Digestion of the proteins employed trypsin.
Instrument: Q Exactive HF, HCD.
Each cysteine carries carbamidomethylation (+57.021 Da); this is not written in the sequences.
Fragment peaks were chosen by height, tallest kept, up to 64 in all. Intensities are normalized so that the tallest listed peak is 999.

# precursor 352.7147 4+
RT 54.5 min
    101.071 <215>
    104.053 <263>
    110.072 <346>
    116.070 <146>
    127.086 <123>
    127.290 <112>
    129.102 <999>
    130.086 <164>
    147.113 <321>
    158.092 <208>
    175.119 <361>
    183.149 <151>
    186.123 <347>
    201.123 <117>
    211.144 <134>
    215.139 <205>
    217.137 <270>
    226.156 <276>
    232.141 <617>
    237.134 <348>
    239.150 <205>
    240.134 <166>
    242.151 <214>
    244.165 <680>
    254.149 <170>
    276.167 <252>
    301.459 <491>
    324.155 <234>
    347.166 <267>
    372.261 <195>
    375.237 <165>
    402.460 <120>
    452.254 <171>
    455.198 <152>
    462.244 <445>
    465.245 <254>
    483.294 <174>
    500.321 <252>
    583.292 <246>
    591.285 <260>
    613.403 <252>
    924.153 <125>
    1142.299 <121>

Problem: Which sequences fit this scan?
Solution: VKPPEMIIQKPK
Confidence: 99%

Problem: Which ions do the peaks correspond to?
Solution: y(1)-H2O = 129.102, y(2) = 244.165, y(1) = 147.113, y(2)-H2O = 226.156, M immonium = 104.053, b(5)++ = 276.167, y(5) = 613.403, y(4) = 500.321, int PPE = 324.155, Q immonium = 101.071, y(4)-NH3++ = 242.151, y(3) = 372.261, y(4)-NH3 = 483.294, int KPPE = 452.254, y(1)-NH3 = 130.086, int PPEM = 455.198, b(2)-NH3 = 211.144

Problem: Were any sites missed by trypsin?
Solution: None present.